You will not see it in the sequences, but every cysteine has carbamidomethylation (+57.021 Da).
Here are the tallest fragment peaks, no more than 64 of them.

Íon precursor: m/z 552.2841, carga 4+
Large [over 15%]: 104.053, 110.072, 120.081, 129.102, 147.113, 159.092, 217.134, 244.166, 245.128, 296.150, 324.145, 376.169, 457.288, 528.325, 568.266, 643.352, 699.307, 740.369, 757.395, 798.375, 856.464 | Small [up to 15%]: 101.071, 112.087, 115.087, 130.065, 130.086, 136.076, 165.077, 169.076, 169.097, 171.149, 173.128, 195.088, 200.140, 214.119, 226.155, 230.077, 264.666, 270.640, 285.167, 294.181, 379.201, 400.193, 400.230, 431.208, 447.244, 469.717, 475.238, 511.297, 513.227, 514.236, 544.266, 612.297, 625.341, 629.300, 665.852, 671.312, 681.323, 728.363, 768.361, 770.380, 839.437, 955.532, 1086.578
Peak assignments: y1 +K (147.113); y2 +F (294.181); b4 (544.266); b5 +H (681.323); b7 2+ +QE (469.717); y1-H2O (129.102); y1-NH3 (130.086); immonium Q (101.071); immonium M (104.053); immonium H (110.072); immonium R-NH3 (112.087); immonium F (120.081); immonium Y (136.076)
Hits: {"RCVQHQEVKPYTMALAFK": "90%"}
Chemical formula: C98H156N28O26S2
Monoisotopic mass: 2205.1187 Da
Matched intensity: 21%
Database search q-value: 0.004
Likely interfering peptide: HWPFMVVNDAGRPK (3+), giving y2 (244.166); b2 (324.145); y4 (457.288); y5 (528.325); b4 (568.266); y6 (643.352); b5 (699.307); y7 (757.395); b6 (798.375); y8 (856.464); y9 (955.532); y10 (1086.578)

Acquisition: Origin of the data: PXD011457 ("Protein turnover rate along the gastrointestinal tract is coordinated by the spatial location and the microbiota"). Source organism: Mus musculus. Recorded for this sample: fraction: SAX fraction pH 11. Protease for the digest: trypsin. MS2 fragmentation method: HCD.